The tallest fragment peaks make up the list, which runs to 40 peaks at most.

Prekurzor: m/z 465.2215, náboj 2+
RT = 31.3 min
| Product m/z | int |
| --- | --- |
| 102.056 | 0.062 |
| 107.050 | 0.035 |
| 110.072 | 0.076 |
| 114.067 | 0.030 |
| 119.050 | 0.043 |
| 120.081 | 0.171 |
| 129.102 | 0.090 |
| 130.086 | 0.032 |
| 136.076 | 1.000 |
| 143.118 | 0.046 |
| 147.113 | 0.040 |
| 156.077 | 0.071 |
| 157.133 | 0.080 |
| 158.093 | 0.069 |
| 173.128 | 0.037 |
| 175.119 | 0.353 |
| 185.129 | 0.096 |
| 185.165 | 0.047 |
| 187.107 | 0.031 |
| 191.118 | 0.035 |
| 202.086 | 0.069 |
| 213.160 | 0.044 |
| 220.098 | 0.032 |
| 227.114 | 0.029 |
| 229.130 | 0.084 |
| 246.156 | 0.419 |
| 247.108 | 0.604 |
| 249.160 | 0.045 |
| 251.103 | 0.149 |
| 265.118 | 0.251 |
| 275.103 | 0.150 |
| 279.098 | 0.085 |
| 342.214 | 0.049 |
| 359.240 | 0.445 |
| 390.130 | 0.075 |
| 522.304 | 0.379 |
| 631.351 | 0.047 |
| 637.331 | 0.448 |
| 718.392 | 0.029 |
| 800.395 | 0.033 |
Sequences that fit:
#1 EYDYLAR (confidence 0.99)
Calculated monoisotopic mass: 928.4290 Da; Precursor error: -0.6 ppm; Intensity explained: 72%; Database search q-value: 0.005; Precursor neutral mass: 928.428 Da; Residues the ladder does not order: none
Peak labels:
136.076 immonium Y
637.331 y5
359.240 y3
246.156 y2
522.304 y4
175.119 y1
265.118 a2
275.103 b2-H2O
251.103 int. YD-CO
185.129 int. LA
279.098 int. YD
229.130 y2-NH3
157.133 int. LA-CO
390.130 b3-H2O
158.093 y1-NH3
102.056 a1
342.214 y3-NH3
800.395 y6

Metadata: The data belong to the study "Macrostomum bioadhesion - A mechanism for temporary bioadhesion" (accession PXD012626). Organism(s): Macrostomum lignano. The digestion used trypsin. Instrument = Q Exactive; fragmentation = HCD.